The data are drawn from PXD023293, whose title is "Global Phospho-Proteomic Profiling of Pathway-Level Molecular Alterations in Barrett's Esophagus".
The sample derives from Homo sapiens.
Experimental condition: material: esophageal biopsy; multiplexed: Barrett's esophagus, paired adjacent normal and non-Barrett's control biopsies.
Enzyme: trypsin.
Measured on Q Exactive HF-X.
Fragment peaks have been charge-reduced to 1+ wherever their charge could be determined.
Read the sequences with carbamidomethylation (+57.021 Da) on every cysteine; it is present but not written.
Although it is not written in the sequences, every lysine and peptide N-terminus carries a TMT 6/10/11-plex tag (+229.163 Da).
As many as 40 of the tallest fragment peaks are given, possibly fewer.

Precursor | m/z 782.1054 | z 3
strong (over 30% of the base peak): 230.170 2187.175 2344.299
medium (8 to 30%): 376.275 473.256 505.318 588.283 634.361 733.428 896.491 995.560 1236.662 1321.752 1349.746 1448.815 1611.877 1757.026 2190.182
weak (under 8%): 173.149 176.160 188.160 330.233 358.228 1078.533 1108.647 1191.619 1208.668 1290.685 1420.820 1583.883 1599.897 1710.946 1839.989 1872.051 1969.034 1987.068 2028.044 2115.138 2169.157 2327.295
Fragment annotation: 376.275 [y1 +K]; 505.318 [y2 +E]; 634.361 [y3 +E]; 733.428 [y4 +V]; 896.491 [y5 +Y]; 995.560 [y6 +V]; 1108.647 [y7 +I]; 1757.026 [y11]; 1872.051 [y12 +D]; 1987.068 [y13 +D]; 358.228 [b1 +Q]; 473.256 [b2 +D]; 588.283 [b3 +D]; 1236.662 [b7]; 1349.746 [b8 +I]; 1448.815 [b9 +V]; 1611.877 [b10 +Y]; 1710.946 [b11 +V]; 1839.989 [b12 +E]; 1969.034 [b13 +E]; 330.233 [a1]; 1208.668 [a7]; 1321.752 [a8]; 1420.820 [a9]; 1583.883 [a10]; 2344.299 [precursor]; 230.170 [cleaved tag]
Ranking: {"QDDGSFKIVYVEEK": "99%"}
Modifications: only the fixed ones; Precursor error: +0.6 ppm; Intensity explained: 79%; Cleavages seen: 10 of 13; Source protein: Protein-glutamine gamma-glutamyltransferase K (TGM1, P22735); Species: Homo sapiens; Measured neutral mass: 2343.294 Da